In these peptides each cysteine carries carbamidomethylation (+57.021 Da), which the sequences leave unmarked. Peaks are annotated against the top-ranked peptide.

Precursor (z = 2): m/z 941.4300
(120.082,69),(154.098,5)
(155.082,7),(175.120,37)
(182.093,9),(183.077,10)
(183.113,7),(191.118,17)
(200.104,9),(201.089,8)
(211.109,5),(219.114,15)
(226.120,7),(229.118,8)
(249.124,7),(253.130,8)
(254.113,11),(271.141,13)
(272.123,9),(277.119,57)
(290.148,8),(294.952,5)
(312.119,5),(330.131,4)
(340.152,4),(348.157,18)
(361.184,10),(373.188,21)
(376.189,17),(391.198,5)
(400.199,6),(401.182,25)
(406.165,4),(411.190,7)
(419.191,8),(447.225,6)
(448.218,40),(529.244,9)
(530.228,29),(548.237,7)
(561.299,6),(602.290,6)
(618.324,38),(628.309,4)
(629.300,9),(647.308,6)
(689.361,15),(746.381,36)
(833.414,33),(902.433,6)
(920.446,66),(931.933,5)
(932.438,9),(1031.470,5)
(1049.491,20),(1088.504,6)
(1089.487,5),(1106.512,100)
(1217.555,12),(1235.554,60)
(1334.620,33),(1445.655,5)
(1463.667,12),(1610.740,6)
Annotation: y1 +R at 175.120; y2 +D at 290.148; y3 +A at 361.184; y4 +S at 448.218; y5 +L at 561.299; y6 +G at 618.324; y7 +A at 689.361; y8 +G at 746.381; y9 +S at 833.414; y10 +S at 920.446; y11 +E at 1049.491; y12 +G at 1106.512; y13 +E at 1235.554; y14 +V at 1334.620; y15 +E at 1463.667; y16 +F at 1610.740; b2 +Q(deam)A at 201.089; b3 +A at 272.123; b4 +F at 419.191; b5 +E at 548.237; b6 +V at 647.308; y10-H2O at 902.433; y11-H2O at 1031.470; y12-H2O at 1088.504; y12-NH3 at 1089.487; y13-H2O at 1217.555; y15-H2O at 1445.655; b2-H2O at 183.077; b3-H2O at 254.113; b4-H2O at 401.182; b5-H2O at 530.228; b6-H2O at 629.300; a4 at 391.198; internal-AF-CO at 191.118; internal-EV-H2O at 211.109; internal-AF at 219.114; internal-EV at 229.118; internal-FE-CO at 249.124; internal-FE at 277.119; internal-AFE at 348.157; internal-FEV at 376.189; internal-AFEV at 447.225; immonium F at 120.082
Possible identities: {"Q(deam)AAFEVEGESSGAGLSADR": "80%", "QAAFEVEGESSGAGLSADR via the M+1 peak": "20%"}
Source protein: Engulfment and cell motility protein 3 (ELMO3, Q96BJ8) | Position in protein: 317-335 | Organism: Homo sapiens | Precursor neutral mass: 1880.845 Da

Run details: The sample is from Homo sapiens. Digestion: trypsin. Ion dissociation was performed by HCD.